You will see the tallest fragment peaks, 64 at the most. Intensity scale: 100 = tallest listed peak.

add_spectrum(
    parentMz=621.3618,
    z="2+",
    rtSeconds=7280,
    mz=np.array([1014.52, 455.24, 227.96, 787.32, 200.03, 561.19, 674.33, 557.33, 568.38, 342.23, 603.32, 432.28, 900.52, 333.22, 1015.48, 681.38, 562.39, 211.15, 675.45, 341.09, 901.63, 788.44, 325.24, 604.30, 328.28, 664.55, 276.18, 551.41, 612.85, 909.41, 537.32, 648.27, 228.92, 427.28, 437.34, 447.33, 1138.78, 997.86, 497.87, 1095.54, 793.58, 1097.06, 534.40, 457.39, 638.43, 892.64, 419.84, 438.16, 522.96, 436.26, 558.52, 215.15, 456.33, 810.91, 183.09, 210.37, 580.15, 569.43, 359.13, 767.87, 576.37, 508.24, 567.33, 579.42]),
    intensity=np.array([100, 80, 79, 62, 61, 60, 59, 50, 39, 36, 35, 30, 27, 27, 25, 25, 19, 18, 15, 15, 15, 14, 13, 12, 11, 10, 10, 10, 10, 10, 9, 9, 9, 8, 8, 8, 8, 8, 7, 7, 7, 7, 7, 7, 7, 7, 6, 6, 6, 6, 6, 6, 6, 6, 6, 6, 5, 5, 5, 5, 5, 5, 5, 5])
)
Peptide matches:
#1 NLNLLLEVGEK (prob. 99%)
Modifications: none | Chemical formula: C55H96N14O18 | Calculated monoisotopic mass: 1240.7027 Da | Error: +5.1 ppm | Explained intensity: 74% | Bonds covered: 9 of 10 | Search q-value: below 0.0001 | Protein: Probable ATP-binding protein YbiT (ybiT, P0A9U5) | Precursor neutral mass: 1240.709 Da | Order not fixed by the main ion series: N1-L2
Annotated peaks: 200.03 [a2+], 211.15 [b2-NH3+], 227.96 [b2+], 276.18 [y2+], 325.24 [b3-NH3+], 333.22 [y3+], 342.23 [b3+], 427.28 [a4+], 432.28 [y4+], 437.34 [b4-H2O+], 455.24 [b4+], 456.33 [b4+ M+1], 551.41 [b5-NH3+], 561.19 [y5+], 562.39 [y5+ M+1], 568.38 [b5+], 569.43 [b5+ M+1], 674.33 [y6+], 675.45 [y6+ M+1], 681.38 [b6+], 787.32 [y7+], 788.44 [y7+ M+1], 793.58 [b7-NH3+], 892.64 [b8-NH3+], 900.52 [y8+], 901.63 [y8+ M+1], 909.41 [b8+], 1014.52 [y9+], 1015.48 [y9+ M+1], 1095.54 [b10+]

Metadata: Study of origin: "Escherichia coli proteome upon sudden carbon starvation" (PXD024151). Origin (species): Escherichia coli. The sample: material: cells. The protease used was trypsin. Tandem mass spectra were obtained on LTQ Orbitrap Elite by means of CID fragmentation. Expect fragment mass errors of up to 0.5 m/z.